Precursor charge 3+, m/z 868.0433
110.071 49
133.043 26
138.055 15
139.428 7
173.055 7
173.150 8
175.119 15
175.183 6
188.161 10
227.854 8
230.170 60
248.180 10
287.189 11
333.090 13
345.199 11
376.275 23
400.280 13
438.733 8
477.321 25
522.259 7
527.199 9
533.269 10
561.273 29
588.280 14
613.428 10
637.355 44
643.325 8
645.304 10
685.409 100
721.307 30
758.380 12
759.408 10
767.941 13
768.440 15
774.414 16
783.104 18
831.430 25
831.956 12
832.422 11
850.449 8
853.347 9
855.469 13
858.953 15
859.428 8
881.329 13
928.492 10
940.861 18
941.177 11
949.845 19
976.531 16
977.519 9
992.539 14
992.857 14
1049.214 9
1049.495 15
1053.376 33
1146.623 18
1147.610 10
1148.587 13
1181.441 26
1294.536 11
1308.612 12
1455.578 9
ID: (tmt)-DSEC(cam)C(cam)GDQLC(cam)VW(diox)GHC(cam)TK(tmt)
ID confidence: fairly confident
Competing matches: none close
Calculated monoisotopic mass: 2601.1122 Da; Precursor error: -1.6 ppm; Intensity explained: 44%; Cleavages seen: 14 of 16; Protein: Dickkopf-related protein 3 (DKK3, Q9UBP4); Taxon: Homo sapiens; Stretches of unproven order: S2-E3, G6-D7
Peak assignments: 110.07 is immonium H | 133.04 is immonium C(cam) | 230.17 is cleaved tag | 345.20 is b1 | 376.28 is y1 | 477.32 is y2 | 533.27 is a3 | 561.27 is b3 | 637.36 is y3 | 721.31 is b4 | 774.41 is y4 | 831.43 is y5 | 881.33 is b5 | 1049.50 is y6 | 1053.38 is b7 | 1148.59 is y7 | 1181.44 is b8 | 1294.54 is b9 | 1308.61 is y8

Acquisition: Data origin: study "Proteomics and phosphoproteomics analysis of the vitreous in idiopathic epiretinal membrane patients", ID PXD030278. Source organism: Homo sapiens. Sample details: material: vitreous humor. The sample was digested using trypsin. The instrument was Orbitrap Exploris 480, and the fragmentation method was HCD.